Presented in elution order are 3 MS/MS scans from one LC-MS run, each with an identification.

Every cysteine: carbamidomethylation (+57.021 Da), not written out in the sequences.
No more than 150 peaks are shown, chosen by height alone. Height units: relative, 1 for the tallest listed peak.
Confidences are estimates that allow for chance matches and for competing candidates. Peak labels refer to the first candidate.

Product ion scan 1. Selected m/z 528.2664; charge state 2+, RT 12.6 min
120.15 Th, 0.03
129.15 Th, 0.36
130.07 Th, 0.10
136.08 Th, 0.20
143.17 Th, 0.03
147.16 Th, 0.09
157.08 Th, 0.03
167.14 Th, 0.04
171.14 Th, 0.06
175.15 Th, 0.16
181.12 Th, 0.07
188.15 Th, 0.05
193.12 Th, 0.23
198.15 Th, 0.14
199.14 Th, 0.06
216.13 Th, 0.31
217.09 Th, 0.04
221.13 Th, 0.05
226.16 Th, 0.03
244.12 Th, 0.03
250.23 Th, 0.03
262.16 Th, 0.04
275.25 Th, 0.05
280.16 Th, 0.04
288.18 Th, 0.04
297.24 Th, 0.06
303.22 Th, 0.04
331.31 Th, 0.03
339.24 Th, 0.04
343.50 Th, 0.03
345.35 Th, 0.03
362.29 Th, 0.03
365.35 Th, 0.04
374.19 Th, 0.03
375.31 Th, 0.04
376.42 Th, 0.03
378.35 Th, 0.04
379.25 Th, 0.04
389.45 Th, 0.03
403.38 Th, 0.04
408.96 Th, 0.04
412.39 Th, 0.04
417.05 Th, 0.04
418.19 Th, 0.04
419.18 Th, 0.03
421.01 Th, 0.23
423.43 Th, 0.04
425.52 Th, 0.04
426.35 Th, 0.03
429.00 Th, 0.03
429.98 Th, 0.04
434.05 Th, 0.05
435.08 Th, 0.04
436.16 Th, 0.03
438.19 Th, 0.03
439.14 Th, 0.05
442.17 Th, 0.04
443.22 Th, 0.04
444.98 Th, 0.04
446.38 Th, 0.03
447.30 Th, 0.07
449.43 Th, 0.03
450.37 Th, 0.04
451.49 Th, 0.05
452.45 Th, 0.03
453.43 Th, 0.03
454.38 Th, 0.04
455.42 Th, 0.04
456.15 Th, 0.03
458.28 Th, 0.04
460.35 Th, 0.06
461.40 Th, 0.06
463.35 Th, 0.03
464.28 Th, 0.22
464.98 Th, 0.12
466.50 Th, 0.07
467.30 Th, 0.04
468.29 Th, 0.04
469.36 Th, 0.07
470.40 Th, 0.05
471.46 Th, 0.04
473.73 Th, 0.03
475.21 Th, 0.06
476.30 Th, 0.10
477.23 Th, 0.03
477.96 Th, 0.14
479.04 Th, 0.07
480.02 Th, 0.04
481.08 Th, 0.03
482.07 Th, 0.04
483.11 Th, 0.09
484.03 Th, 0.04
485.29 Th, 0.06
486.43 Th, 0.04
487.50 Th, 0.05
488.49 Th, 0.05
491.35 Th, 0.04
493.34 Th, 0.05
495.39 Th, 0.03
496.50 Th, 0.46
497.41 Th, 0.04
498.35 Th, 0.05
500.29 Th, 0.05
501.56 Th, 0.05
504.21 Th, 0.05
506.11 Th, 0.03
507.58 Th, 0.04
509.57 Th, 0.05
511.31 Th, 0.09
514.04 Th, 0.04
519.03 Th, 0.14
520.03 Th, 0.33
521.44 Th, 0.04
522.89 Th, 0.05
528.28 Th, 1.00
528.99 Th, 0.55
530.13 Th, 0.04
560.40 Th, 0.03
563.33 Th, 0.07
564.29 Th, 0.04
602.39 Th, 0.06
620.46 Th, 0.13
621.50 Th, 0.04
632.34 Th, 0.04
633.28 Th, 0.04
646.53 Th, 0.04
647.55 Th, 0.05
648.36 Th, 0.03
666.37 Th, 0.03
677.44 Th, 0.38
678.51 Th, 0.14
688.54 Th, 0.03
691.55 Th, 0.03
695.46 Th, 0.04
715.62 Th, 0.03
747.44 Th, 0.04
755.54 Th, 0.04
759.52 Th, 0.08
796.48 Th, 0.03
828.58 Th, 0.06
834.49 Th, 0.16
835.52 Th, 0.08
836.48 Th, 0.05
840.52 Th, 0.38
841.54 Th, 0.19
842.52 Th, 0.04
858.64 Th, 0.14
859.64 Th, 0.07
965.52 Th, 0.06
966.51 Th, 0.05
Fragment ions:
175.15	y1
303.22	y2
563.33	y4
620.46	y5
677.44	y6
840.52	y7
421.01	y7²⁺
477.96	y8²⁺
216.13	b2
379.25	b3
493.34	b5
198.15	b2-H2O
362.29	b3-NH3
418.19	b4-H2O
475.21	b5-H2O
188.15	a2
519.03	p-H2O²⁺
136.08	immonium Y
621.50	y5 M+1
678.51	y6 M+1
841.54	y7 M+1
Matches: {"TNYGGPYKR": "near certain"}

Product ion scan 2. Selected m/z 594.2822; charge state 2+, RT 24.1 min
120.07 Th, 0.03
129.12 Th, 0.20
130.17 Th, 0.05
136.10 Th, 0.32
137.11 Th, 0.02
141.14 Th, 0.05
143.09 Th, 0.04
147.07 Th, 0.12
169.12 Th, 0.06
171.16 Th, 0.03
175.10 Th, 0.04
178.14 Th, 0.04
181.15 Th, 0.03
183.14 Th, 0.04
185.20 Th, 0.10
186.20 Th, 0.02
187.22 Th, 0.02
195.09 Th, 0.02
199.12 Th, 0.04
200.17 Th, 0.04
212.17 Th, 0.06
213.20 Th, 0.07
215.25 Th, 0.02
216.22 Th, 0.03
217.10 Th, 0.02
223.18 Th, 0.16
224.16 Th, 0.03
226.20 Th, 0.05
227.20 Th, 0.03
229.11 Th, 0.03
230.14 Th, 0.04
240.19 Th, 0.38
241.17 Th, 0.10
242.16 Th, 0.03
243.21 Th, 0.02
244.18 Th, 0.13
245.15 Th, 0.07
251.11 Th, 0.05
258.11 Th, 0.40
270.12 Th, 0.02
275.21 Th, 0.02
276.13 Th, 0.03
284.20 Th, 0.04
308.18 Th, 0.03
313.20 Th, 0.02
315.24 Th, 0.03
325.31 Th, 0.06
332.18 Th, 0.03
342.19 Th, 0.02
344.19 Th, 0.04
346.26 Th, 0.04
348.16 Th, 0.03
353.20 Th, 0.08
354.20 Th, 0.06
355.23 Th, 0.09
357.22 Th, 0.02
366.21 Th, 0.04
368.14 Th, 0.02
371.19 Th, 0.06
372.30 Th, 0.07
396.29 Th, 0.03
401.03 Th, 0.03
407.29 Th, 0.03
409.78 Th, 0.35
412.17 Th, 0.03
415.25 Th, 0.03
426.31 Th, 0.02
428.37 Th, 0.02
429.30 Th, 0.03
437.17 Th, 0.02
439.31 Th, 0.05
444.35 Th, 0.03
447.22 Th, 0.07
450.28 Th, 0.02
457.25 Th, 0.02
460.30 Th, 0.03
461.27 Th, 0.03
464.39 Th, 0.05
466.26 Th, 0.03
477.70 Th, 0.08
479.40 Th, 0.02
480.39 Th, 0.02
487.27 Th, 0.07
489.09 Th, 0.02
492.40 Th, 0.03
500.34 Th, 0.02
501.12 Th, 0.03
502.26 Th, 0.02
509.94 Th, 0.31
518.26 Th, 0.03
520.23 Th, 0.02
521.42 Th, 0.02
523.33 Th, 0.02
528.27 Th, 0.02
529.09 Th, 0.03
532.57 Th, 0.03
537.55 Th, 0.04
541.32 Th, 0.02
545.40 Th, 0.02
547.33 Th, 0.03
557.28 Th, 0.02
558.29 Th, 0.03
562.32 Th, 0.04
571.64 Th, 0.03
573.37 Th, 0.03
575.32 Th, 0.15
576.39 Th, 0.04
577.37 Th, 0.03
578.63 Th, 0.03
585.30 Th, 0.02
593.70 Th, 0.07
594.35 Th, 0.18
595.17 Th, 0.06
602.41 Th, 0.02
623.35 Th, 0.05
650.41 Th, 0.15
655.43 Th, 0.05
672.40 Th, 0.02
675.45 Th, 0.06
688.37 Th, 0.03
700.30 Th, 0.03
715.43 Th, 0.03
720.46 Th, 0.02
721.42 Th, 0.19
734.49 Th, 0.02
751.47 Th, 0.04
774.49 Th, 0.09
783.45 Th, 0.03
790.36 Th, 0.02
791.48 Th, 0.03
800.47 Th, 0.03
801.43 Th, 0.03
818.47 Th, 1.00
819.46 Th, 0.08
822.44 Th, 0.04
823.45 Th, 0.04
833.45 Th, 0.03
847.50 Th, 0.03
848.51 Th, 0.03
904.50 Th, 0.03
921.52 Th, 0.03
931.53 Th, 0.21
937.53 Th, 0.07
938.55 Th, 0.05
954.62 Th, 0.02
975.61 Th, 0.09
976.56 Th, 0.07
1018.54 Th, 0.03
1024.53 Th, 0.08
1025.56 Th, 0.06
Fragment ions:
147.07	y1
276.13	y2
439.31	y3
509.94	y4
623.35	y5
822.44	y7
251.11	b2
366.21	b3
437.17	b4
129.12	y1-H2O
258.11	y2-H2O
348.16	b3-H2O
223.18	a2
650.41	a6
721.42	a7
Matches: {"YSDAQLAYEK": "near certain"}

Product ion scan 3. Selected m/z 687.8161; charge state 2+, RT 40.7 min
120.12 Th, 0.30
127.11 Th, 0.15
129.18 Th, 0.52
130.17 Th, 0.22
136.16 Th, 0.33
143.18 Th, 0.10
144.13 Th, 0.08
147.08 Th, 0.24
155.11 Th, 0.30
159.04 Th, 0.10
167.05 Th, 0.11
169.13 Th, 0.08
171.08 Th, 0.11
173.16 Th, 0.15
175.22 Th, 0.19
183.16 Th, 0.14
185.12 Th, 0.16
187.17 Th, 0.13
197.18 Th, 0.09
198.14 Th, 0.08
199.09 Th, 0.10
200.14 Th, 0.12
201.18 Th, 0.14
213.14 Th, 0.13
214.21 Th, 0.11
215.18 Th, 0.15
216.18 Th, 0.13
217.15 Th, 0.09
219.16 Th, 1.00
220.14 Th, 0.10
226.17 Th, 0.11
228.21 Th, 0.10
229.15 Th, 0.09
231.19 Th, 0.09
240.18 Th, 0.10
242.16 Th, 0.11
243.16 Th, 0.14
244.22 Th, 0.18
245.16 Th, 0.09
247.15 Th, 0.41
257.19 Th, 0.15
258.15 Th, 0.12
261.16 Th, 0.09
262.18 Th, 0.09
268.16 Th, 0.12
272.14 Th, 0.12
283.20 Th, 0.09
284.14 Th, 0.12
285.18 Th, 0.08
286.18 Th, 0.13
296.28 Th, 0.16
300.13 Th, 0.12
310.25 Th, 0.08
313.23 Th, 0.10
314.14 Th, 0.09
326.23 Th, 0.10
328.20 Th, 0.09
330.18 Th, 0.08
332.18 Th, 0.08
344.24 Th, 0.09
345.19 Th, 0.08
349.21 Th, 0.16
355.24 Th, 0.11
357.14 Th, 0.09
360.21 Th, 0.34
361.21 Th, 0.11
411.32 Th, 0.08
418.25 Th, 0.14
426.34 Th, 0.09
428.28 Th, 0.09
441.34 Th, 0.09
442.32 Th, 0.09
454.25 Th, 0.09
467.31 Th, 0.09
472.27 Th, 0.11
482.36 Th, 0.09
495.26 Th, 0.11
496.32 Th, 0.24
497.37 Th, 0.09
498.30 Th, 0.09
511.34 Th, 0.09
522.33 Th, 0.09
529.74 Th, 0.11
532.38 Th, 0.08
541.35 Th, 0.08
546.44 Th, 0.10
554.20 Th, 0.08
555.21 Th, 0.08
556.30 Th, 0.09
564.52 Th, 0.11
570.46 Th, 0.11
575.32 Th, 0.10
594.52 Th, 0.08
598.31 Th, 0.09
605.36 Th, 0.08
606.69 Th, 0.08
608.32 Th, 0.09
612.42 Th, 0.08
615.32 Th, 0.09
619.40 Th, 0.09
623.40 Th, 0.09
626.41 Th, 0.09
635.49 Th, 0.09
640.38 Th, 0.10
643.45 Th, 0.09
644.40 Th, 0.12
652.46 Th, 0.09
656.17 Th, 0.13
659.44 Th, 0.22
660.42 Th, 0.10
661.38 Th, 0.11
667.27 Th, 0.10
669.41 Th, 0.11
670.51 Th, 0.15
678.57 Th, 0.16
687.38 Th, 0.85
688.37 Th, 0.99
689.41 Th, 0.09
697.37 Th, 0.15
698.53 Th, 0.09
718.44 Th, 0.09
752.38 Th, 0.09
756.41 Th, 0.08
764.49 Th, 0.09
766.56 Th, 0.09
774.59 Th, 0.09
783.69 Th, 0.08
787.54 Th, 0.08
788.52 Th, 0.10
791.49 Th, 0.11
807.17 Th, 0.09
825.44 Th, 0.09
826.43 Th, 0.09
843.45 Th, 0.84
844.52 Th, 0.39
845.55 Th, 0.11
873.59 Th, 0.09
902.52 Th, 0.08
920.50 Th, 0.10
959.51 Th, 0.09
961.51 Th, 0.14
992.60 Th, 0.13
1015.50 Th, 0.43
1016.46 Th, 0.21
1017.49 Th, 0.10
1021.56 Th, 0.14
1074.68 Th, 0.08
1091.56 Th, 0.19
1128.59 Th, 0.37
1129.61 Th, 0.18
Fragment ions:
147.08	y1
262.18	y2
349.21	y3
496.32	y4
659.44	y5
843.45	y7
1015.50	y9
1128.59	y10
247.15	b2
360.21	b3
532.38	b5
129.18	y1-H2O
244.22	y2-H2O
219.16	a2
332.18	a3 or y3-NH3
136.16	immonium Y
361.21	b3 M+1
497.37	y4 M+1
660.42	y5 M+1
844.52	y7 M+1
1016.46	y9 M+1
1129.61	y10 M+1
Matches: {"M(+15.99)VIGDPSYFSDK": "very likely"}

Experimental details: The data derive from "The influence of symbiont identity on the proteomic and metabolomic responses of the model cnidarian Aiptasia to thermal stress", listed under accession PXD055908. Sample from Exaiptasia diaphana. The digest was prepared with trypsin. Recorded with HCD fragmentation (instrument: Orbitrap Fusion Lumos). MS2 resolution: low (0.5 m/z tolerance).